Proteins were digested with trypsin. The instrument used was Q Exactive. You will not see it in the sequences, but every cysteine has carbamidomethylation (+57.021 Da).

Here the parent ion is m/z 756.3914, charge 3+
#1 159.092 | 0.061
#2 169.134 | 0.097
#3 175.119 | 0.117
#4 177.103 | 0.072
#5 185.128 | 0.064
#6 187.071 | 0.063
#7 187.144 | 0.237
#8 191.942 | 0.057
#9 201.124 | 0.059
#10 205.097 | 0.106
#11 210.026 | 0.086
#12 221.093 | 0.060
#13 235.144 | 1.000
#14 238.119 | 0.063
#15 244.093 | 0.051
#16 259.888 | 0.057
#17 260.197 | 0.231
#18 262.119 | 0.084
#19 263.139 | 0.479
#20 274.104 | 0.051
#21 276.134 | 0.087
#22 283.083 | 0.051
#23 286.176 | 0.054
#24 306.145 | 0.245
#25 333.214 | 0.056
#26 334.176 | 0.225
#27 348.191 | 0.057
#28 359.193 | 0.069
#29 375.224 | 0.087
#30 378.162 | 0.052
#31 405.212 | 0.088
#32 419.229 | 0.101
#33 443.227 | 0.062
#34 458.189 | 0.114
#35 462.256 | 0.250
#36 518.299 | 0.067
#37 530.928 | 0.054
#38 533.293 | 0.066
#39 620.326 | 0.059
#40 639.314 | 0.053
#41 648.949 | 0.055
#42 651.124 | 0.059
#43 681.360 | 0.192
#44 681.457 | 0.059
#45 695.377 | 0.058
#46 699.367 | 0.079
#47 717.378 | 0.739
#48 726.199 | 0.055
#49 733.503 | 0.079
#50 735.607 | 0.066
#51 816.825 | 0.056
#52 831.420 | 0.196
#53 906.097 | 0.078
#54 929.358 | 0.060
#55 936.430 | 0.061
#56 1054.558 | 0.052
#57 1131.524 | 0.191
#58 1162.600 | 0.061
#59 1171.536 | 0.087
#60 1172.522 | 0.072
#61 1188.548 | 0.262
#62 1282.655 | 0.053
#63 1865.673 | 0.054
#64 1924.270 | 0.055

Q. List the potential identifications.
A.
1) YVAAYLLATLGGNENPSASDIK | 99%

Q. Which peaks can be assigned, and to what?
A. 185.128 internal-LA, 235.144 a(2), 244.093 internal-NE, 260.197 y(2), 263.139 b(2), 274.104 internal-ASD, 286.176 internal-LAT, 306.145 internal-AAY, 334.176 b(3), 348.191 internal-AYL, 359.193 y(7)++, 375.224 y(3), 405.212 b(4), 419.229 internal-AAYL, 458.189 internal-PSASD, 462.256 y(4), 533.293 y(5), 620.326 y(6), 681.360 b(6), 699.367 y(7)-H2O, 717.378 y(7), 831.420 y(8), 1131.524 y(11), 1188.548 y(12)

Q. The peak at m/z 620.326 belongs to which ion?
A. The ion y(6) gives the peak at m/z 620.326; it corresponds to the last 6 residues (SASDIK), charge 1+.

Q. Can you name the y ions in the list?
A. y2, y3, y4, y5, y6, y7, y8, y11 and y12.

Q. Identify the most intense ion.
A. Assignment for m/z 235.144: a(2), i.e. the first 2 residues (YV), charge 1+, minus CO.